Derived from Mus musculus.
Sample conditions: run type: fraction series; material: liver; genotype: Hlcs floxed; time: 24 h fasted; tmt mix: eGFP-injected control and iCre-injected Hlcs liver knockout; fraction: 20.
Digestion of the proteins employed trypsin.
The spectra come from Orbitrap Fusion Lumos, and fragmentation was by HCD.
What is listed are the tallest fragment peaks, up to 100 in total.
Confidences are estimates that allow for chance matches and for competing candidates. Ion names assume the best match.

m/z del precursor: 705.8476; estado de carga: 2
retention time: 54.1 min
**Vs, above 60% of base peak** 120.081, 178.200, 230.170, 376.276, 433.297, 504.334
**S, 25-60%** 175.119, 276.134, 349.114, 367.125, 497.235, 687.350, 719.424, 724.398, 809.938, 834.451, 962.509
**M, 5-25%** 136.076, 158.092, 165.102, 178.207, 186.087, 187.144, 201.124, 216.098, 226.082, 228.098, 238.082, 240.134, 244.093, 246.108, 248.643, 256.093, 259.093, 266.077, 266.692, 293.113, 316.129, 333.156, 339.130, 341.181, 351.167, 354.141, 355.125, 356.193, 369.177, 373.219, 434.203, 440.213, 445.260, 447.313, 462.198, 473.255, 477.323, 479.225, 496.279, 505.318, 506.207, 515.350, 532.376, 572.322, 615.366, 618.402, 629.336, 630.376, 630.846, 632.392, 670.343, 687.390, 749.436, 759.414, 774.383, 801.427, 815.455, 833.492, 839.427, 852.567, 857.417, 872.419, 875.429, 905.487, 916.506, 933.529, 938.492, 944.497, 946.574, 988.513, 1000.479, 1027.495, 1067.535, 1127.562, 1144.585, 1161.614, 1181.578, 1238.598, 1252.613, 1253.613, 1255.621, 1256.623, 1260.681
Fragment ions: {"y1 +K[TMT6plex]": 376.276, "y2 +G": 433.297, "y3 +A": 504.334, "y4 +Q": 632.392, "y5 +S": 719.424, "y6 +D": 834.451, "y7 +A": 905.487, "y8 +G": 962.509, "b4": 506.207, "y4-NH3": 615.366, "y8-H2O": 944.497, "int. GAD": 244.093, "int. FQG": 333.156, "Imm-F": 120.081, "cleaved tag": 230.170}
Ranking:
1. [Acetyl]-MFQGADSQAGK[TMT6plex], probability 99%
Modified residues: acetylation on the N-terminus and a TMT 6/10/11-plex tag on K11
Calculated mass: 1409.6812 Da
Precursor mass error: -0.4 ppm
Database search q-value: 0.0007
From protein: Jupiter microtubule associated homolog 2 (Jpt2, Q6PGH2)
Location: 1-11
Taxon: Mus musculus
Neutral mass: 1409.681 Da
Probable co-eluting peptide: [TMT6plex]-NEVDSTLTFR, charge 2, m/z 705.87; its peaks: y1 175.119, b2 473.255, b3 572.322, b4 687.350, y6 724.398, b5 774.383, y7 839.427, b6 875.429, y8 938.492, b7 988.513, y9 1067.535